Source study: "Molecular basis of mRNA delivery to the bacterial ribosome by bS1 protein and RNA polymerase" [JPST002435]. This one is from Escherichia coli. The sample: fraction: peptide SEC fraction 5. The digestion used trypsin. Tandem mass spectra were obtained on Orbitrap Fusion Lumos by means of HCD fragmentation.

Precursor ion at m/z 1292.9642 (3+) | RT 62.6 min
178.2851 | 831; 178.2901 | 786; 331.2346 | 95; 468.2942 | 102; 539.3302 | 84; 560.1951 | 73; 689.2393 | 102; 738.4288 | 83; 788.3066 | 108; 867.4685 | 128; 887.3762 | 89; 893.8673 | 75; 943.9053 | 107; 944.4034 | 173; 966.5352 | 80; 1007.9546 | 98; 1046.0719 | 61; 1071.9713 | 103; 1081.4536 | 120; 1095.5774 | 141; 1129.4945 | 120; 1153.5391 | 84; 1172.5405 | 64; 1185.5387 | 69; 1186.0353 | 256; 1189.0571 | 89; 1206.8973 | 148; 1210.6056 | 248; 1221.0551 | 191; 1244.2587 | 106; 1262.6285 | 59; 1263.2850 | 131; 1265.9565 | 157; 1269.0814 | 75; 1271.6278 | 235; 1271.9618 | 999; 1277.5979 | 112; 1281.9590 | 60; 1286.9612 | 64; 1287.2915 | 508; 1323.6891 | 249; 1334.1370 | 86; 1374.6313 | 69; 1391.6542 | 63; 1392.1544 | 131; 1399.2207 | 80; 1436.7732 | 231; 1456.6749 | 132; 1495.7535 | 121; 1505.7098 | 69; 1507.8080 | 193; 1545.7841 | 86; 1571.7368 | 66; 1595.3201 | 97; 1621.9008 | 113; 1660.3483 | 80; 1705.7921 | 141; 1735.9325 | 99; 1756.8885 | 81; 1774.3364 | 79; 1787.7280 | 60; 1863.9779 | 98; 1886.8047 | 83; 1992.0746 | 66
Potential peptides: {"MSM[Oxidation]GHEVVGHWFNEEVKENLALLDEVEQAAHALK": 0.50, "M[Oxidation]SMGHEVVGHWFNEEVKENLALLDEVEQAAHALK": 0.50}
The fragments leave the site open.
Source protein: UPF0231 protein YacL (yacL, P0A8E6)
Location: 17-50
Species: Escherichia coli
Observed mass: 3875.871 Da
Ions assigned (first sequence): 1271.96 is precursor-CH4SO^3 13C | 1287.29 is precursor-NH3^3 | 1323.69 is y12 | 1210.61 is y11 | 1271.63 is precursor-CH4SO^3 | 1436.77 is y13 | 1507.81 is y14 | 1221.06 is b21^2 | 944.40 is b9 | 1095.58 is y10 | 1392.15 is b24^2 13C | 867.47 is y8 | 1495.75 is y26^2 | 1081.45 is b10 | 1277.60 is b22^2 | 788.31 is b7 | 1071.97 is b18^2 | 468.29 is y4 | 689.24 is b6 | 1863.98 is y17 | 331.23 is y3 | 887.38 is b8 | 1334.14 is b23^2 | 539.33 is y5 | 738.43 is y7 | 966.54 is y9 | 893.87 is b15^2 | 1269.08 is b22-NH3^2 | 560.20 is b5 | 1505.71 is b26^2 | 1185.54 is b20^2 | 1992.07 is y18 | 1286.96 is precursor-H2O^3 | 1391.65 is b24^2 | 1046.07 is y19^2